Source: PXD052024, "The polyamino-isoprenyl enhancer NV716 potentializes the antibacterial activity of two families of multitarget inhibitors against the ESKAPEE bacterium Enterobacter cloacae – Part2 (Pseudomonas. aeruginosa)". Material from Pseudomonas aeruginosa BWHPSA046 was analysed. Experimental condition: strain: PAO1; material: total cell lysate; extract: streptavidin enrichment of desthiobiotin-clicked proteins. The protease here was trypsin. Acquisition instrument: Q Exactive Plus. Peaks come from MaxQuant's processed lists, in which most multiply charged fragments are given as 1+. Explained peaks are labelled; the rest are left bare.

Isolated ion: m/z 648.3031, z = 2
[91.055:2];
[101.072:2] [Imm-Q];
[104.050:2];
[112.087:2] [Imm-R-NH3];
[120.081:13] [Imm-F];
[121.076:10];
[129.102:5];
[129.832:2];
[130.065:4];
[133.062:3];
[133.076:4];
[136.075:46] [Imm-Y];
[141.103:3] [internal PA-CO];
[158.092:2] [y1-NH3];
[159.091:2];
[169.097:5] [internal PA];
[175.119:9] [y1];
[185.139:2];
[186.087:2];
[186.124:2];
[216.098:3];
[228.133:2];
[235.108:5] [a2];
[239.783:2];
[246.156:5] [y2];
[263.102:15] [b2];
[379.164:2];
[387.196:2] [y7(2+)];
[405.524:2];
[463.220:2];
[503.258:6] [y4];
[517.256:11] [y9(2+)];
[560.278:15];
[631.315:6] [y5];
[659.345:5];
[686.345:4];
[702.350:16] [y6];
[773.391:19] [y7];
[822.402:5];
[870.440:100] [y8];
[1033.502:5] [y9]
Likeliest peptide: FDYPAAQQEAR [confident, 99%]
Mods: none | Calculated monoisotopic mass: 1294.5942 Da | Error: -2.0 ppm | Matched intensity: 77% | Cleavages seen: 8 of 10 | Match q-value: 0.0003 | Source protein: Denitrification regulatory protein NirQ (nirQ, Q51481) | Protein's organism: Pseudomonas aeruginosa | Measured neutral mass: 1294.592 Da | Order not fixed by the main ion series: F1-D2, Q8-E9